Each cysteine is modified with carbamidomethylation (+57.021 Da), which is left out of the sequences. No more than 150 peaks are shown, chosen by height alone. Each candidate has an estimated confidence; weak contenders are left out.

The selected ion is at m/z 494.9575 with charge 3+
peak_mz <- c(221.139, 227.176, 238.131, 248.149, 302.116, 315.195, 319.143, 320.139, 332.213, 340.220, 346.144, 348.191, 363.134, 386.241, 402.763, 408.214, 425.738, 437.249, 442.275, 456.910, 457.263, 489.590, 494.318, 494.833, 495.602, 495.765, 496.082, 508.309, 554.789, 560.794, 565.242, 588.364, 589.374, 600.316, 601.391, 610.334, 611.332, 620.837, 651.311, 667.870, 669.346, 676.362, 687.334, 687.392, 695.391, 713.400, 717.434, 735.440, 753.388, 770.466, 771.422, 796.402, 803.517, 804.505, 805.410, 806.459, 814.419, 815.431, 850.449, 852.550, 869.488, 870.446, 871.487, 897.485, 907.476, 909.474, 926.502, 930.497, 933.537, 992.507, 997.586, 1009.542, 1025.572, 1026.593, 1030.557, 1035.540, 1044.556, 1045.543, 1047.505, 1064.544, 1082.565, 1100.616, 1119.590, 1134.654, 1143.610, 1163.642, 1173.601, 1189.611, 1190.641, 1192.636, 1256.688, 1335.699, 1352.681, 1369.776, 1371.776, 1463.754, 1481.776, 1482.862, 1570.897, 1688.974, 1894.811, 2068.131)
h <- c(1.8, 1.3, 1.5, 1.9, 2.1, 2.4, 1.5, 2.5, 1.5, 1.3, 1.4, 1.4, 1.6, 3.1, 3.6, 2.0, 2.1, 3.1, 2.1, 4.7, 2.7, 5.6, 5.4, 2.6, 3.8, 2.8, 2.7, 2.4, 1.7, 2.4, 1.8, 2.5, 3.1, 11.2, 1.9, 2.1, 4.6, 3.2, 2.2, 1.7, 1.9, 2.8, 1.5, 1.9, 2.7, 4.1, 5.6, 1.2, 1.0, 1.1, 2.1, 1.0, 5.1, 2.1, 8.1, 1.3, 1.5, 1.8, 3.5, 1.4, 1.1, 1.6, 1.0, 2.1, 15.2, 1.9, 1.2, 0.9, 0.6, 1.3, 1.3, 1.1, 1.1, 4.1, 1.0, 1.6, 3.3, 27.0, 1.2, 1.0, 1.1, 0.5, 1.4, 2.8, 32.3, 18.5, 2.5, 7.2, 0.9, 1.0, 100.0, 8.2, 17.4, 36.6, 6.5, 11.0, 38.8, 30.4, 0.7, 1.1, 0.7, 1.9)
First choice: LLLVHGHLYYVR
Match confidence: almost certain
Next best: none
Modifications: none | Chemical formula: C72H111N19O15 | Explained intensity: 45% | Cleavages seen: 9 of 11 | Measured neutral mass: 1481.851 Da
Fragment assignments: 1256.69 = y10 | 1369.78 = y11 | 1143.61 = y9 | 1482.86 = precursor | 907.48 = y7 | 600.32 = y4 | 713.40 = y5 | 850.45 = y6 | 1044.56 = y8 | 437.25 = y3 | 457.26 = y11^3 | 442.28 = b8^2 | 425.74 = y6^2 | 227.18 = b2 | 770.47 = b7

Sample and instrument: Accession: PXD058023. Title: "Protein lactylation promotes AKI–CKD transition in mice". Species: Mus musculus. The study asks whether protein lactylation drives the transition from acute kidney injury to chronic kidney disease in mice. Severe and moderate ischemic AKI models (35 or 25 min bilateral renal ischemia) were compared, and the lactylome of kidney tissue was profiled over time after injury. Sample conditions: material: kidney. enzyme=trypsin. Instrument = timsTOF Pro. Fragments with a clear isotope pattern were recalculated as singly charged ions.